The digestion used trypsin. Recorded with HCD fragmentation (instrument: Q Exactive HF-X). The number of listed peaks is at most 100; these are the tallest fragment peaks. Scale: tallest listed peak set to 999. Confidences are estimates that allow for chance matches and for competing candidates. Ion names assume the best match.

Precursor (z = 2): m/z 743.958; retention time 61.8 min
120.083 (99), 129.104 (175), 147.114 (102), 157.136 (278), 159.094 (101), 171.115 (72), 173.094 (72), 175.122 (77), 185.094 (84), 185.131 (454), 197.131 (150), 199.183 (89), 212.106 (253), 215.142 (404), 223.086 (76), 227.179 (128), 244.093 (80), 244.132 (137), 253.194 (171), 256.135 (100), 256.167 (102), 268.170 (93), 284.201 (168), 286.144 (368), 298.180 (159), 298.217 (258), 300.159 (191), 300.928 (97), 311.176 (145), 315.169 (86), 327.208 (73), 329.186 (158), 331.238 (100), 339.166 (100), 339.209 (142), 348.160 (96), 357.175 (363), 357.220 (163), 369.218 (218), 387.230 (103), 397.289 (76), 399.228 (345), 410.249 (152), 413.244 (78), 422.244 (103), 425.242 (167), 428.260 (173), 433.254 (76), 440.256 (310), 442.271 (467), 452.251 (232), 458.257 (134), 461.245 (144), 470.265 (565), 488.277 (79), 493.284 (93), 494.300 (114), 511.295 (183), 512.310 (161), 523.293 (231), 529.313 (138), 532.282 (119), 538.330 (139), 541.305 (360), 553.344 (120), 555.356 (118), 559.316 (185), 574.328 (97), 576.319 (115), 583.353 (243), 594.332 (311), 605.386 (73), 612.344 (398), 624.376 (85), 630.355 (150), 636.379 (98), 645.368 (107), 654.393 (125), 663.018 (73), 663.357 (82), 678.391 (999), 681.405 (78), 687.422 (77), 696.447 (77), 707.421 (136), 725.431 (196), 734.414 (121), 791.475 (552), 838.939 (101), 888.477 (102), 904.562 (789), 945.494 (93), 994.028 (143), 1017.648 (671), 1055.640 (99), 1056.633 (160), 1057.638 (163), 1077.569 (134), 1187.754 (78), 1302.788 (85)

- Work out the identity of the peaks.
  147.114 -> y1 +K; 331.238 -> y3 +LA; 494.300 -> y4 +Y; 678.391 -> y6 +PS; 791.475 -> y7 +L; 904.562 -> y8 +I; 1017.648 -> y9 +I; 1187.754 -> y11 +GL; 1302.788 -> y12 +D; 185.131 -> b2 +LA; 300.159 -> b3 +D; 470.265 -> b5 +GL; 583.353 -> b6 +I; 129.104 -> y1-H2O; 452.251 -> b5-H2O; 157.136 -> a2; 442.271 -> a5; 555.356 -> a6; 284.201 -> GLI internal; 286.144 -> DGL internal; 298.180 -> LPS internal; 348.160 -> PSY internal; 399.228 -> DGLI internal; 461.245 -> LPSY internal; 532.282 -> PSYLA internal

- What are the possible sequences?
  1) LADGLIILPSYLAK - 0.99

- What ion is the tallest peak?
  m/z 678.391 is assigned as y6, that is, the last 6 residues (PSYLAK), charge 1+.

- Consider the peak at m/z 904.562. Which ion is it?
  At m/z 904.562 the ion is y8, which denotes the last 8 residues (ILPSYLAK), charge 1+.

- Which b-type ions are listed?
  b2, b3, b5 and b6.

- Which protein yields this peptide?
  RNA polymerase recycling motor HelD (helD, A0AAW9JSN7, Carnobacterium maltaromaticum), residues 690 to 703.